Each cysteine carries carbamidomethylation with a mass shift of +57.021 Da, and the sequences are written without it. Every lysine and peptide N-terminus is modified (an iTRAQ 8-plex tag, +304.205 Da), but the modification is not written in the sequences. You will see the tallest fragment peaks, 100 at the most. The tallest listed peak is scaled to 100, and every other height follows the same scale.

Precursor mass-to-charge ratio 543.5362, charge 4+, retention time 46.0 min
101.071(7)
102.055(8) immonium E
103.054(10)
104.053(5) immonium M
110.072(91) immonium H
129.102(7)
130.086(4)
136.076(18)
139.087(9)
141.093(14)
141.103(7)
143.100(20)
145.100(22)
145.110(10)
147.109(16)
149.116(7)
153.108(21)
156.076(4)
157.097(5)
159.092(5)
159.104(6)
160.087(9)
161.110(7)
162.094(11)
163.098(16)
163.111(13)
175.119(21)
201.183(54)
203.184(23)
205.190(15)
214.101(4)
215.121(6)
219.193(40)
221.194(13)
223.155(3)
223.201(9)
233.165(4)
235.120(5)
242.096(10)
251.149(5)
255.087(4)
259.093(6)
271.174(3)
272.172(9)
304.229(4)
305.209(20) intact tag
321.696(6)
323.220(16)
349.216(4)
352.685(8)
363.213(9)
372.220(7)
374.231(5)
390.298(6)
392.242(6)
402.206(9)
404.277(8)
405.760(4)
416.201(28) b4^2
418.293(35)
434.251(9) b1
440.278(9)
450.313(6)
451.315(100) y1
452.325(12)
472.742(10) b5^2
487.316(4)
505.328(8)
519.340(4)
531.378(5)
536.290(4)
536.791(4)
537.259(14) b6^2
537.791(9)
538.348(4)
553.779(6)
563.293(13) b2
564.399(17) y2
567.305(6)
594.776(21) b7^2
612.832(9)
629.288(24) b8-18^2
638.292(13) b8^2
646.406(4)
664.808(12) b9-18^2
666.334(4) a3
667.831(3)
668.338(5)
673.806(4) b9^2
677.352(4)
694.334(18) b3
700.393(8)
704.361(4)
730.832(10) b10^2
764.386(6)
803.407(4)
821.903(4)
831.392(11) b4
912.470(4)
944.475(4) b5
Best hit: EEMHLEDSANFIK
Reliability: very strong, 99%
Calculated mass: 2170.1190 Da
Explained intensity: 37%
Protein match: Sarcoplasmic/endoplasmic reticulum calcium ATPase 2 (ATP2A2, P16615)
Residues: 573-585
Organism: Homo sapiens
Observed mass: 2170.116 Da

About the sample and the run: Sample from Homo sapiens. The sample: material: uterosacral ligament connective tissue. enzyme=trypsin. MS used: Q Exactive.